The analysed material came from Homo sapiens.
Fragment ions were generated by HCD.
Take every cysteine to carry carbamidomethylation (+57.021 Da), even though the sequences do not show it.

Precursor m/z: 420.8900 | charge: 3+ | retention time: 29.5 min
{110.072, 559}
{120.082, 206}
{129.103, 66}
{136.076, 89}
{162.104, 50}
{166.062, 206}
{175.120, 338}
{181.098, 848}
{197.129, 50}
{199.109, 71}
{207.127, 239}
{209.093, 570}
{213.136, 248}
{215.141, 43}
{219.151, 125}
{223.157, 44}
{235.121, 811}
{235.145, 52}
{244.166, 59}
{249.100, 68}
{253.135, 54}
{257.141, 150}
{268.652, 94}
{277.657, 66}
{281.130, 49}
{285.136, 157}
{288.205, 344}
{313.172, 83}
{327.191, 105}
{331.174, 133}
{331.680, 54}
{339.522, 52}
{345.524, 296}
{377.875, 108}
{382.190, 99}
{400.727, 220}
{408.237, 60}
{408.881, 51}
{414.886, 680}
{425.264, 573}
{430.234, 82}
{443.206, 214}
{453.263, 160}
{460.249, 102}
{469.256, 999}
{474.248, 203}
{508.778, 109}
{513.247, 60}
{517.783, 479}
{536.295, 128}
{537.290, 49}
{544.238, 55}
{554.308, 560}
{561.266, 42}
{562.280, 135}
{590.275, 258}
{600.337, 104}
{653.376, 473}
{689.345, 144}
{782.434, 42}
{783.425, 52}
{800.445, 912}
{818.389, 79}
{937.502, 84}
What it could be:
#1 EPPHFVEHIR - very high, 99%
Modifications: none | Calculated monoisotopic mass: 1259.6411 Da | Precursor error: +5.6 ppm | Share of listed intensity explained: 79% | Species: Homo sapiens | Order not shown by the fragments: none
Fragment matches: y1 (175.120) | y2 (288.205) | y3 (425.264) | y3 2+ (213.136) | y4 (554.308) | y4 2+ (277.657) | y5 (653.376) | y5 2+ (327.191) | y6 (800.445) | y6 2+ (400.727) | y7 (937.502) | y7 2+ (469.256) | y7 3+ (313.172) | y8 2+ (517.783) | y8 3+ (345.524) | y9 3+ (377.875) | y3-NH3 (408.237) | y4-H2O (536.295) | y4-H2O 2+ (268.652) | y6-H2O (782.434) | y6-NH3 (783.425) | y7-H2O 2+ (460.249) | y8-H2O 2+ (508.778) | b2-H2O (209.093) | b4-H2O (443.206) | b5-H2O (590.275) | b6-H2O (689.345) | b7-H2O (818.389) | a2 (199.109) | parent-H2O 3+ (414.886) | int. PH-CO (207.127) | int. PH (235.121) | int. HF-CO (257.141) | int. HF (285.136) | int. PHF (382.190) | int. HFVE (513.247) | immonium H (110.072) | immonium F (120.082)